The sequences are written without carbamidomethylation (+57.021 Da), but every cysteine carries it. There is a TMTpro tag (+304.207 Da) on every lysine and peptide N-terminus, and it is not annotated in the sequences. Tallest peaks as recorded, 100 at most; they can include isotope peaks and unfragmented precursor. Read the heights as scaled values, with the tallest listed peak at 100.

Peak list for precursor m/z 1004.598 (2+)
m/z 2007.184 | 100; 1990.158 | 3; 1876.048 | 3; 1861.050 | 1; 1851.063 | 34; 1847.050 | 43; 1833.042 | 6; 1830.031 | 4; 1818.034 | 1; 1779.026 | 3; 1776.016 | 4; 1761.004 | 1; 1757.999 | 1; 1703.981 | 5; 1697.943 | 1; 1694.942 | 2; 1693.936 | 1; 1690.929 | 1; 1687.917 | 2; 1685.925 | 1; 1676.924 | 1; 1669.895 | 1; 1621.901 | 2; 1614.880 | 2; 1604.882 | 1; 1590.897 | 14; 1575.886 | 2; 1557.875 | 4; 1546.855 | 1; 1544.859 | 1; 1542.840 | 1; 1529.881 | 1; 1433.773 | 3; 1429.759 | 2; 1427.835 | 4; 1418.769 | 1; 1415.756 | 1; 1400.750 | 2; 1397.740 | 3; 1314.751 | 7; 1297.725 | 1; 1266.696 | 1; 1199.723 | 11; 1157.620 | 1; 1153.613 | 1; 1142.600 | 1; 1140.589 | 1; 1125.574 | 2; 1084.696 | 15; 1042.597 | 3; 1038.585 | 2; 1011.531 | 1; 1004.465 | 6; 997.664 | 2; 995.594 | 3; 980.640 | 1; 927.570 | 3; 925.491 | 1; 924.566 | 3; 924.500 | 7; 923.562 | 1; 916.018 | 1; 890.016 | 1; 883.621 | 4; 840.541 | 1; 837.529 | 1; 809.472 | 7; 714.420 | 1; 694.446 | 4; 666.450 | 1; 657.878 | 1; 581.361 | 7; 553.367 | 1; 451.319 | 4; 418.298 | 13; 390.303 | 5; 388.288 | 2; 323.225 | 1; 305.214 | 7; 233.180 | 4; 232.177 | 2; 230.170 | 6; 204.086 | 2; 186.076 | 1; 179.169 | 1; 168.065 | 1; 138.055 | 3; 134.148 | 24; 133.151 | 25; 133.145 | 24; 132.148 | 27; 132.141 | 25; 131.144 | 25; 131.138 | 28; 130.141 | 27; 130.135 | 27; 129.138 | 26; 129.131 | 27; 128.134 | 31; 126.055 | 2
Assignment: IYIDDSNKK 99%
PTMs: only the fixed ones; Bond coverage: 8 of 8; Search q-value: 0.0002; Measured neutral mass: 2007.181 Da; Stretches of unproven order: none
Marked peaks:
128.134,reporter
129.131,reporter
129.138,reporter
130.135,reporter
130.141,reporter
131.138,reporter
131.144,reporter
132.141,reporter
132.148,reporter
133.145,reporter
133.151,reporter
134.148,reporter
305.214,cleaved tag
390.303,a(1)+
418.298,b(1)+
451.319,y(1)+
553.367,a(2)+
581.361,b(2)+
657.878,y(6)++
666.450,a(3)+
694.446,b(3)+
714.420,y(7)++
809.472,b(4)+
883.621,y(2)+
924.500,b(5)+
980.640,y(3)-NH3+
995.594,precursor-H2O++
997.664,y(3)+
1011.531,b(6)+
1084.696,y(4)+
1125.574,b(7)+
1199.723,y(5)+
1297.725,y(6)-NH3+
1314.751,y(6)+
1427.835,y(7)+
1529.881,a(8)+
1557.875,b(8)+
1590.897,y(8)+

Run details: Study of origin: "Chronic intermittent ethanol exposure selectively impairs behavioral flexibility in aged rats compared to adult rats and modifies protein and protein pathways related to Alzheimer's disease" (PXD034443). Sample species: Rattus norvegicus. Conditions of this sample: material: hippocampus; time: aged (70 weeks old at start); tmt mix: ethanol gavage and water gavage rats; fraction: 11. Proteins were proteolysed with trypsin. These spectra were measured on Q Exactive HF.